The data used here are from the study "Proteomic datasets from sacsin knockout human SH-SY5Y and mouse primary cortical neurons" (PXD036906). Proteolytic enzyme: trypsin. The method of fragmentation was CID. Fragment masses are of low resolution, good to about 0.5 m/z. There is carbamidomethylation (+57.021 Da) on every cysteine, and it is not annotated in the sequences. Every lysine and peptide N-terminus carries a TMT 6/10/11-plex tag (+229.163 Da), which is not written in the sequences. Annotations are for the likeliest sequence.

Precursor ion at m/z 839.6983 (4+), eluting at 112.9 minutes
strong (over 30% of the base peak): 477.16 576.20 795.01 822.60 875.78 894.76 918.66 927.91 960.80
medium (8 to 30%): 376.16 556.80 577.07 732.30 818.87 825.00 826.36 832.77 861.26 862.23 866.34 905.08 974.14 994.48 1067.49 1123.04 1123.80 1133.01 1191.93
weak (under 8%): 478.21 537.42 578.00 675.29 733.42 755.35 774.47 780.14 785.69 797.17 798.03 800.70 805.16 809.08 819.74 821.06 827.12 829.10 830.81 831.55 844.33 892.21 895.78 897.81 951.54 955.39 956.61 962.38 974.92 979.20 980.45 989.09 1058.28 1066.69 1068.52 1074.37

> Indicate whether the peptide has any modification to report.
No, none.

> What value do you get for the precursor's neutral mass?
Using (m/z − 1.00728) × 4, the mass is 3354.764 Da.

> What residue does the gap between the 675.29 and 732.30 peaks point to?
The residue matching the gap of 57.01 is glycine (G), residue mass 57.02.

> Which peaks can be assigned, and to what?
376.16 is y1, 477.16 is y2, 576.20 is y3, 675.29 is y4, 732.30 is y5, 861.26 is y6, 1067.49 is y17 2+, 1133.01 is y18 2+, 822.60 is y20 3+, 892.21 is b6, 1123.04 is b18 2+, 1191.93 is b19 2+, 795.01 is b19 3+, 844.33 is y6-NH3, 1074.37 is b8-H2O, 478.21 is y2 iso1, 577.07 is y3 iso1, 733.42 is y5 iso1, 862.23 is y6 iso1

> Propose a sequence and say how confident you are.
DFLSEASIMGQFDHPNIIHLEGVVTK (prob. 0.99)

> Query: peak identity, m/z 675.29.
Peak at m/z 675.29, assigned y4: the last 4 residues (VVTK), charge 1+.